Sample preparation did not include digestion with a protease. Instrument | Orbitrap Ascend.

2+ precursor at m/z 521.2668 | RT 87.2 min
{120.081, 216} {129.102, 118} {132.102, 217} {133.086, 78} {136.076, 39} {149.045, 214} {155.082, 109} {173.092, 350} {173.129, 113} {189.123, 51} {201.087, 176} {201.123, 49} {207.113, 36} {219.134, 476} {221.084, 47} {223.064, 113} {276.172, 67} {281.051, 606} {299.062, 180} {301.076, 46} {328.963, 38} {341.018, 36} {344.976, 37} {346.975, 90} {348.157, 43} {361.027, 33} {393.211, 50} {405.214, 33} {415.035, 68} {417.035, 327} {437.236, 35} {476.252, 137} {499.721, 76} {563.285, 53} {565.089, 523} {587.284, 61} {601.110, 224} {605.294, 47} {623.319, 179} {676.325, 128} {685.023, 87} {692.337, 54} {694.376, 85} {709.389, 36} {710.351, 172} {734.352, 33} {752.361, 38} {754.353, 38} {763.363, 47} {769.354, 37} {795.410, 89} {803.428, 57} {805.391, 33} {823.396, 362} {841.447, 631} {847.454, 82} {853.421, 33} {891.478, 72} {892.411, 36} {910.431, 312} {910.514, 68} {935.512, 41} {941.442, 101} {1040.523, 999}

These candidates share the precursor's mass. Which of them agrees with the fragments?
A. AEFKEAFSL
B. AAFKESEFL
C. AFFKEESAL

A; AEFKEAFSL.

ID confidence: 99%
Assignments:
mz,ion
132.102,y1+ +L
219.134,y2+ +S
437.236,y4+ +AF
694.376,y6+ +KE
841.447,y7+ +F
201.087,b2+ +AE
348.157,b3+ +F
476.252,b4+ +K
605.294,b5+ +E
676.325,b6+ +A
823.396,b7+ +F
910.431,b8+ +S
201.123,y2-H2O+
587.284,b5-H2O+
805.391,b7-H2O+
892.411,b8-H2O+
173.092,a2+
405.214,int(EFK)
120.081,imm(F)